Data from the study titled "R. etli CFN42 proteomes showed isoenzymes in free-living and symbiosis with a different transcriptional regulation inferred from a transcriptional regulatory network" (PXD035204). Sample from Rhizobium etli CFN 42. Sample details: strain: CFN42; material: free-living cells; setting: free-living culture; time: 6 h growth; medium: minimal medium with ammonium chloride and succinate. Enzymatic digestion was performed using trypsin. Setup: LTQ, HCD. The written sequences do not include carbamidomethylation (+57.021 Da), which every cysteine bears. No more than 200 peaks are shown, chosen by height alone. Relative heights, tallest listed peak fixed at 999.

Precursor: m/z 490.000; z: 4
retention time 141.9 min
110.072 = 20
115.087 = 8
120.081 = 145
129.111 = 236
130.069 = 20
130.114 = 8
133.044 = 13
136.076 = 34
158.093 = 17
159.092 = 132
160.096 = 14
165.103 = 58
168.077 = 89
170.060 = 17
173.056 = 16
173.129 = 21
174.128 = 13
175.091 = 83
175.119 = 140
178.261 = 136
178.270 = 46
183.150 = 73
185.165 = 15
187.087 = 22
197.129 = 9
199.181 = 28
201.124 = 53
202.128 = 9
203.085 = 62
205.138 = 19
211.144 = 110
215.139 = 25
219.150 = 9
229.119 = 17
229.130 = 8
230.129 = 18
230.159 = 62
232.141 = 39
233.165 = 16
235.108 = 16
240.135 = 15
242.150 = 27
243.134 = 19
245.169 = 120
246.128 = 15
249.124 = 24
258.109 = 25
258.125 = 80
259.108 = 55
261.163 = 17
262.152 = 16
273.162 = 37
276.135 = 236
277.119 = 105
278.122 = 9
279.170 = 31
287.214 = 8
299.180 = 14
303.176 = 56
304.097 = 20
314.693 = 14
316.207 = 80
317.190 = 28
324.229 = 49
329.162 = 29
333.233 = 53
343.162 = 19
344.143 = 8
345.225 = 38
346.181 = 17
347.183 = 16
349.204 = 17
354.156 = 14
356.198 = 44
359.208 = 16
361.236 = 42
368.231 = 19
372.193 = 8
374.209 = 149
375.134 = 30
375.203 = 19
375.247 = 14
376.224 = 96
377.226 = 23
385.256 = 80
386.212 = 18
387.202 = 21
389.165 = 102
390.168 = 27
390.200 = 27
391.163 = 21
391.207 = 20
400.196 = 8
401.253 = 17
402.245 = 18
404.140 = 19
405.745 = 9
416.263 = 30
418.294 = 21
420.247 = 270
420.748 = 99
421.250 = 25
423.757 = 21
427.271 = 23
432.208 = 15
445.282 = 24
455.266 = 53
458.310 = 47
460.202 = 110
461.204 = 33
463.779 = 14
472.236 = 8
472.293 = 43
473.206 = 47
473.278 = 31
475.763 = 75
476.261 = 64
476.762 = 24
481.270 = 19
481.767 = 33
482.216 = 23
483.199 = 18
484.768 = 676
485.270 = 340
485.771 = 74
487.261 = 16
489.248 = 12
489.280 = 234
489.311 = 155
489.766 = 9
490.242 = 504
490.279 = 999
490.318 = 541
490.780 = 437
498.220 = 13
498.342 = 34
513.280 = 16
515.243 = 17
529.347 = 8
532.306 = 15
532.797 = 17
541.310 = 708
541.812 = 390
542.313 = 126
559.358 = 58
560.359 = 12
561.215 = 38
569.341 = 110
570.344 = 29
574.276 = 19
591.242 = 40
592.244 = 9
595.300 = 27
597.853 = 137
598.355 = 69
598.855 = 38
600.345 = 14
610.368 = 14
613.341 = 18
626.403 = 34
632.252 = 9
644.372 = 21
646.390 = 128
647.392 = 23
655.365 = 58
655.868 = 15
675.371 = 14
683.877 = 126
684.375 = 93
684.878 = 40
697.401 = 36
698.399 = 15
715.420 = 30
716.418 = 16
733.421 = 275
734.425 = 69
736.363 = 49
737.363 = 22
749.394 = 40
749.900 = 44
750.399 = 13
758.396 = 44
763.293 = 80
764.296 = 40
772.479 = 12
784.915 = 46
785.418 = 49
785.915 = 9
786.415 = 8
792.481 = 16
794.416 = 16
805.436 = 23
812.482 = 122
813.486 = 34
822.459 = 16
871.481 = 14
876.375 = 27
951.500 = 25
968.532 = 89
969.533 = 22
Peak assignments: 175.12 y1, 262.15 y2, 472.29 y4, 569.34 y5, 420.25 y7++, 968.53 y8, 484.77 y8++, 541.31 y9++, 597.85 y10++, 655.37 y11++, 683.88 y12++, 749.39 y13++, 784.92 y14++, 203.09 b2, 389.17 b3, 460.20 b4, 591.24 b5, 763.29 b7, 876.38 b8, 158.09 y1-NH3, 455.27 y4-NH3, 822.46 y7-NH3, 951.50 y8-NH3, 475.76 y8-H2O++, 532.31 y9-H2O++, 532.80 y9-NH3++, 175.09 a2, 432.21 a4, 173.06 GD internal, 173.13 LS-CO internal, 183.15 PL-CO internal, 201.12 LS internal, 211.14 PL internal, 215.14 IE-CO internal, 229.12 DI internal, 230.13 AW-CO internal, 243.13 IE internal, 258.13 AW internal, 304.10 MGD internal, 329.16 AWA internal, 375.13 AMGD internal, 400.20 ENR internal, 513.28 IENR internal, 159.09 immonium W, 160.10 immonium W isotope, 202.13 LS internal isotope, 390.17 b3 isotope, 420.75 y7++ isotope, 421.25 y7++ 2nd isotope, 461.20 b4 isotope, 476.26 y8-H2O++ isotope, 476.76 y8-H2O++ 2nd isotope, 485.27 y8++ isotope, 485.77 y8++ 2nd isotope, 541.81 y9++ isotope, 542.31 y9++ 2nd isotope, 570.34 y5 isotope, 592.24 b5 isotope, 598.36 y10++ isotope, 598.86 y10++ 2nd isotope, 655.87 y11++ isotope, 684.38 y12++ isotope, 684.88 y12++ 2nd isotope, 749.90 y13++ isotope, 750.40 y13++ 2nd isotope, 764.30 b7 isotope, 785.42 y14++ isotope, 785.92 y14++ 2nd isotope, 786.42 y14++ 3rd isotope, 969.53 y8 isotope
Rank 1: MAWAMGDIIENRPPLSR (confidence 99%)
Calculated monoisotopic mass: 1955.9710 Da | Bonds covered: 13 of 16 | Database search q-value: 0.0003 | Source protein: Probable oxidoreductase protein (RHE_CH03925, Q2K3B6) | Position in protein: 258-274 | Taxon: Rhizobium etli | Order taken from the database: M1-A2, N11-R12, P14-L15